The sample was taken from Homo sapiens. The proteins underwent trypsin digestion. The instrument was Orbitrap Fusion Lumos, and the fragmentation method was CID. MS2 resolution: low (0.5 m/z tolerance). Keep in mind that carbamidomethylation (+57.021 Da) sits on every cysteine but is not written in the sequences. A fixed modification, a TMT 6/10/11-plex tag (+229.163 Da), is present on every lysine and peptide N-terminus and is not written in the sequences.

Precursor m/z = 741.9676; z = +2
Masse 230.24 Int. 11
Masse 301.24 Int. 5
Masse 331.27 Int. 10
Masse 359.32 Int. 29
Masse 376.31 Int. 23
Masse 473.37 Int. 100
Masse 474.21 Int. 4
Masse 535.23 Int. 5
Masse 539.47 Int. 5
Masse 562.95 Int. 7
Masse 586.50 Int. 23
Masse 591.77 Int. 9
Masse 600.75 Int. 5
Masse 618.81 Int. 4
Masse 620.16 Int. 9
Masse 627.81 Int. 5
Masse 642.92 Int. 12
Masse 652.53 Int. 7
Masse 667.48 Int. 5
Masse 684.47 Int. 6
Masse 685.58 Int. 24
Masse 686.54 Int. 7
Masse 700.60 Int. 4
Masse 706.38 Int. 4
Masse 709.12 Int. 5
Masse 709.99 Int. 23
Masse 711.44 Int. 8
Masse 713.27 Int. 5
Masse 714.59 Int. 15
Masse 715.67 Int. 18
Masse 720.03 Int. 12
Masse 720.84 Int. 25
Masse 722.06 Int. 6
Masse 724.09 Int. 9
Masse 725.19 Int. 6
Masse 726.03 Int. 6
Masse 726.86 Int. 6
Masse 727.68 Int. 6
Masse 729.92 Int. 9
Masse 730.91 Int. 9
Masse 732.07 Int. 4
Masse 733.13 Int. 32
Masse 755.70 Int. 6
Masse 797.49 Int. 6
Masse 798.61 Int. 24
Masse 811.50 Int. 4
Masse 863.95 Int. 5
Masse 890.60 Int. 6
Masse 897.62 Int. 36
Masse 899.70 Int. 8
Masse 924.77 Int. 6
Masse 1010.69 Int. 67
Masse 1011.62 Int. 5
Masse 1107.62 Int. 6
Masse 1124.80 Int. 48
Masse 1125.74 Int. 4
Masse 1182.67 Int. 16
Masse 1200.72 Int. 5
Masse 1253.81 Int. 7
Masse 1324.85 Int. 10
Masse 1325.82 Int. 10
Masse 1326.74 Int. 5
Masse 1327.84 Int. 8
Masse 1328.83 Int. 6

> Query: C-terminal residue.
Lysine (K).

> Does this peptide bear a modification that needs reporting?
None.

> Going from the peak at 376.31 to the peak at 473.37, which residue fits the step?
Delta = 97.06; match: proline (P) (residue mass 97.05).

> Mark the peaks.
- y1 +K, 376.31
- y2 +P, 473.37
- y3 +I, 586.50
- y4 +V, 685.58
- y5 +L, 798.61
- y6 +T, 899.70
- y8 +PQ, 1124.80
- y8++, 562.95
- b1 +E, 359.32
- b6, 897.62
- b7 +I, 1010.69
- b4-H2O, 667.48
- a1, 331.27
- prec-H2O++, 733.13
- y2 13C, 474.21
- y4 13C, 686.54
- b7 13C, 1011.62
- y8 13C, 1125.74

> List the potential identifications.
1. EPQTLVIPK (confidence 0.99)

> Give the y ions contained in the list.
y1, y2, y3, y4, y5, y6 and y8.

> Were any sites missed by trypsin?
Zero missed sites.